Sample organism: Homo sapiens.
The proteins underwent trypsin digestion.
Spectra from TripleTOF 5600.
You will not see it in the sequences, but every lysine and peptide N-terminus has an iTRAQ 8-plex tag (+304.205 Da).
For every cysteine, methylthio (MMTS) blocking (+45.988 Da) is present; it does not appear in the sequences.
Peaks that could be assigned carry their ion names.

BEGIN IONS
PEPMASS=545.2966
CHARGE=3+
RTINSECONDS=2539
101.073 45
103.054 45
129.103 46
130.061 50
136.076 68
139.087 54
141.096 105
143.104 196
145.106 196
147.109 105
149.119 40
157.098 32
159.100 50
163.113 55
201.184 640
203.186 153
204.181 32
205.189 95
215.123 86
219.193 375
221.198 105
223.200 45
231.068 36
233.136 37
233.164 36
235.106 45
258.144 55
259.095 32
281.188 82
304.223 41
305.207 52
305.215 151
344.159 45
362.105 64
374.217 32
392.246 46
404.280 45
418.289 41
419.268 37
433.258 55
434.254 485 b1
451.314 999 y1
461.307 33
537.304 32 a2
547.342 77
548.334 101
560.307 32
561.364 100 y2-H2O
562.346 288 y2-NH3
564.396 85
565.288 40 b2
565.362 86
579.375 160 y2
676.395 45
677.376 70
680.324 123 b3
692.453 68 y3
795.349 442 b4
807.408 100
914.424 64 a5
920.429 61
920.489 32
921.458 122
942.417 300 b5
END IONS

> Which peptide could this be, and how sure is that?
EMDDFLQK
Reliability: 0.99
Alternative assignments: none in contention

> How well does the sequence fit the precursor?
Theoretical m/z 545.2954; mass error +2.3 ppm.

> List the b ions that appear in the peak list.
b1, b2, b3, b4 and b5.

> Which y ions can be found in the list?
y1, y2 and y3.

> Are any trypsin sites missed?
No, none.